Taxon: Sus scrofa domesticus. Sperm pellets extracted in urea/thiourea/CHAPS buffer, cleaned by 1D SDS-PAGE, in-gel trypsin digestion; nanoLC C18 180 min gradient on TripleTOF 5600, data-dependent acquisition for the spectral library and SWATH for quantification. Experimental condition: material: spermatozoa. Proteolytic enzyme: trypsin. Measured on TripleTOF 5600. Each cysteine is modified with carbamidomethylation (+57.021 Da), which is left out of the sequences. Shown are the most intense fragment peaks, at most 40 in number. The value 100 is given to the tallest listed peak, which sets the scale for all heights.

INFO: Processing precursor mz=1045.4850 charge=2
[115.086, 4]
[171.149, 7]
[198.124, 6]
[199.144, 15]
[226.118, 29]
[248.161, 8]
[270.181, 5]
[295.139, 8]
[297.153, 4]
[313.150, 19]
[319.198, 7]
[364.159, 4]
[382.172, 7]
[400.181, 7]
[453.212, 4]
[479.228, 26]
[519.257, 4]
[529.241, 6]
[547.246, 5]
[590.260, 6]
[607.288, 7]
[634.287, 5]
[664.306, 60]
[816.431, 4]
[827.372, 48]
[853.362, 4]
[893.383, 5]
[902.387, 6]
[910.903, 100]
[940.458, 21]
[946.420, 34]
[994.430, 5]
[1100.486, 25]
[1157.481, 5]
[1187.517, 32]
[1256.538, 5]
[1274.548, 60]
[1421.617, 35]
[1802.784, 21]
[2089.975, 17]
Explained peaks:
248.161 y2
319.198 y3
479.228 y4
607.288 y5
664.306 y6
827.372 y7
940.458 y8
1100.486 y9
1187.517 y10
1274.548 y11
1421.617 y12
910.903 y16^2+
946.420 y17^2+
199.144 b2
270.181 b3
816.431 b8
590.260 y5-17
1256.538 y11-18
853.362 y15-18^2+
1802.784 y16-18
902.387 y16-17^2+
171.149 a2
2089.975 prec
198.124 int(PQ-28)
226.118 int(PQ)
295.139 int(PQS-18)
297.153 int(APQ)
313.150 int(PQS)
400.181 int(PQSS)
634.287 int(PQSSFS)
Peptide candidates:
1. VVAPQSSFSSCLYGQCATK | 0.99
Modifications: only the fixed ones; Intensity explained: 93%; Bond coverage: 13 of 18; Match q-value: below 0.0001; Order not fixed by the main ion series: P4-S7, T18-K19